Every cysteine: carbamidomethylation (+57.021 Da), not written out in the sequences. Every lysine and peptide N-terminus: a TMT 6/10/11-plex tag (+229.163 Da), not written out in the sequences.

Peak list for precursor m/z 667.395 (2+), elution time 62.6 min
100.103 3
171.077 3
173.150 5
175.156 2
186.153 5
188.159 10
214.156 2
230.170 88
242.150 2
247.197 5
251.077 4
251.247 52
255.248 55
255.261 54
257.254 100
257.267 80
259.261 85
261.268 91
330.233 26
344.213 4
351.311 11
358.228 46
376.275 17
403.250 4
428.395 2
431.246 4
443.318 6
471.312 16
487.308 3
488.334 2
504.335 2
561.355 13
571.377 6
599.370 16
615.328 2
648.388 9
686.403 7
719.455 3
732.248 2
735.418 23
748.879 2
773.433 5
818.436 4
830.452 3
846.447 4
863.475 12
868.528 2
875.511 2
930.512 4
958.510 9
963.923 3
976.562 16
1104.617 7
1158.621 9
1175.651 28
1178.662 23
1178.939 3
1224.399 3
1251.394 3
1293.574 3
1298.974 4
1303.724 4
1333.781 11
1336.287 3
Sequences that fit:
#1 QLQSSGQK [near certain]
Molecular formula: C51[13C]8H102N14[15N]2O18
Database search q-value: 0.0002
From protein: P-type Cu(+) transporter (MGAL_10B056274, A0A8B6BFN6)
Location: 1263-1270
Protein's organism: Mytilus galloprovincialis
Measured neutral mass: 1332.775 Da
Peak identities: 376.28 (y1 +K), 504.34 (y2 +Q), 561.36 (y3 +G), 648.39 (y4 +S), 735.42 (y5 +S), 863.48 (y6 +Q), 976.56 (y7 +L), 358.23 (b1 +Q), 471.31 (b2 +L), 599.37 (b3 +Q), 686.40 (b4 +S), 773.43 (b5 +S), 830.45 (b6 +G), 958.51 (b7 +Q), 487.31 (y2-NH3), 846.45 (y6-NH3), 330.23 (a1), 443.32 (a2), 571.38 (a3), 1333.78 (precursor), 230.17 (intact tag)

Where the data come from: The sample was taken from Mytilus galloprovincialis. Protein digestion was performed with trypsin. Instrument: LTQ Orbitrap Elite.